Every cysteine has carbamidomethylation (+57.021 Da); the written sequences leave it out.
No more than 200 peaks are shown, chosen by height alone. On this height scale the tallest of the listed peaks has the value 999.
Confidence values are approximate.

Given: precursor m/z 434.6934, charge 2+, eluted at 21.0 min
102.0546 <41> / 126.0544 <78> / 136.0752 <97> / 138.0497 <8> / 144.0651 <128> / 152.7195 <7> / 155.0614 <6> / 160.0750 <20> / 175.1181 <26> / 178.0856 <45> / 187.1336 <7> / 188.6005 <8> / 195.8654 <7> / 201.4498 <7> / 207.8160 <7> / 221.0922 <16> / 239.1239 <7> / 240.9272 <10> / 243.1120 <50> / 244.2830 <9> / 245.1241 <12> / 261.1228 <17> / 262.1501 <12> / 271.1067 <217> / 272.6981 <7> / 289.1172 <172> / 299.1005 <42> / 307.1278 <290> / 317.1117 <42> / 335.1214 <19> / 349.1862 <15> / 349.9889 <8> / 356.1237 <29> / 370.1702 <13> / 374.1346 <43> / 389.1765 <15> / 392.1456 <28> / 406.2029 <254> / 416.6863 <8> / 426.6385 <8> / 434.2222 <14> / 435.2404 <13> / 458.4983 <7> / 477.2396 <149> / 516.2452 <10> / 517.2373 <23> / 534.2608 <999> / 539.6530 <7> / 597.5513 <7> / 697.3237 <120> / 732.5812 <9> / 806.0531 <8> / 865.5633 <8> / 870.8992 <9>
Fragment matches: 102.0546 [imm E]; 136.0752 [imm Y]; 144.0651 [a(1)]; 175.1181 [y(1)]; 221.0922 [internal-YG]; 239.1239 [y(5)++]; 245.1241 [y(2)-NH3]; 262.1501 [y(2)]; 307.1278 [a(2)]; 317.1117 [b(2)-H2O]; 335.1214 [b(2)]; 374.1346 [b(3)-H2O]; 389.1765 [y(4)-NH3]; 392.1456 [b(3)]; 406.2029 [y(4)]; 477.2396 [y(5)]; 516.2452 [y(6)-H2O]; 517.2373 [y(6)-NH3]; 534.2608 [y(6)]; 697.3237 [y(7)]
Peptide call: [+42.0106]-EYGAGSSR
Posterior probability: 0.99
Calculated monoisotopic mass: 867.3723 Da
Bond coverage: 6 of 7
Protein: Cytoplasmic aconitate hydratase (ACO1, P21399)
Protein positions: 773-780
Neutral mass: 867.372 Da
Order not shown by the fragments: G5-S6

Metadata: This sample is of Homo sapiens origin. Protease: trypsin. Fragmentation: HCD.